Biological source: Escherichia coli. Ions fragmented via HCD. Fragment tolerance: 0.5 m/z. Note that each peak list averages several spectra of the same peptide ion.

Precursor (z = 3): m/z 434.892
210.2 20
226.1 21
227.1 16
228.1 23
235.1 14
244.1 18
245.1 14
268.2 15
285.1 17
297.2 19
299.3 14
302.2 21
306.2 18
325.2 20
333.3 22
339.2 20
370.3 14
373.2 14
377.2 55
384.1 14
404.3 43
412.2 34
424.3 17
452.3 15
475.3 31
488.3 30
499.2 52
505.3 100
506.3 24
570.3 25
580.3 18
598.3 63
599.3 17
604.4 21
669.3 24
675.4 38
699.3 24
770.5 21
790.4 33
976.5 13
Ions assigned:
- 306.2: y2+
- 377.2: y3+
- 505.3: y4+
- 604.4: y5+
- 675.4: y6+
- 790.4: y7+
- 976.5: y8+
- 228.1: b3+
- 699.3: b7+
- 499.2: b10++
- 210.2: b3-H2O+
- 299.3: a4+
- 488.3: y4-NH3+ or y8++
- 506.3: y4+ isotope
Peptide call: GLGVWDAVQAMR
ID confidence: secure, 99%
Modifications: none
Matched intensity: 45%
Cleavages seen: 8 of 11
Stretches of unproven order: G1-G3, M11-R12